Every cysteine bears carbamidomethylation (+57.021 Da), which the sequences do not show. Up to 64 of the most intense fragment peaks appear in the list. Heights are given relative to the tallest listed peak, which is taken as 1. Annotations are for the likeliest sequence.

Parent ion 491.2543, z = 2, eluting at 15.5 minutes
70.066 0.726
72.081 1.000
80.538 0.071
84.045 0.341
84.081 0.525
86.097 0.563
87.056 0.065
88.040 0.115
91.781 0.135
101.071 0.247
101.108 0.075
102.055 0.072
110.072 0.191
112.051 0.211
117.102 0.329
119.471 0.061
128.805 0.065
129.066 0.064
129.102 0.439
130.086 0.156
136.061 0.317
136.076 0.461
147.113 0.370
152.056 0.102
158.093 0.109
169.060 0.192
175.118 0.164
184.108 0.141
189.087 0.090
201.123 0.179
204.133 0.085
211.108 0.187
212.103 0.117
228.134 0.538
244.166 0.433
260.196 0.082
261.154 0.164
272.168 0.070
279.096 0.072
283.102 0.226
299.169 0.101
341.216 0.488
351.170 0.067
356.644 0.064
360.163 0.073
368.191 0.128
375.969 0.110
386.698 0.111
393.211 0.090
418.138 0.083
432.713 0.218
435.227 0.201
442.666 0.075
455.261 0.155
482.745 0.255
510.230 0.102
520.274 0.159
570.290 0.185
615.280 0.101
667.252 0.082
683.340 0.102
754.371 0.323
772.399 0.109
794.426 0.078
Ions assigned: 147.113 y1, 204.133 y2, 261.154 y3, 520.274 y6, 683.340 y7, 754.371 y8, 228.134 b2, 299.169 b3, 129.102 y1-H2O, 130.086 y1-NH3, 432.713 y9-H2O^2+, 211.108 b2-NH3, 482.745 precursor-NH3^2+, 72.081 Imm-V, 84.045 Imm-Q-NH3, 84.081 Imm-K-NH3, 101.071 Imm-Q, 101.108 Imm-K, 136.076 Imm-Y
Potential peptides: {"VQAYSTAGGK": 0.99}
Modified residues: none
Molecular formula: C42H68N12O15
Theoretical neutral mass: 980.4927 Da
Intensity explained: 44%
Bond coverage: 6 of 9
Source protein: Gap junction alpha-1 protein (Gja1, P23242)
Measured neutral mass: 980.494 Da
Stretches of unproven order: V1-Q2, S5-A7

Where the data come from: The biological source of the sample is Mus musculus. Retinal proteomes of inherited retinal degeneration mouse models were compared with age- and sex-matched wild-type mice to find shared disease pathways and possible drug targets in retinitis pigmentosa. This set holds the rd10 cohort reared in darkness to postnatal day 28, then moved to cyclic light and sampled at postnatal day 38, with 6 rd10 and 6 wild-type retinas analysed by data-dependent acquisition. The sample: material: retina; genotype: Pde6b rd10 homozygous; health: retinitis pigmentosa model; time: postnatal day 38; setting: dark rearing to postnatal day 28, then cyclic light rearing for 9 days; sex: female. enzyme=trypsin. Peptides were fragmented with HCD and the spectra were recorded on Q Exactive.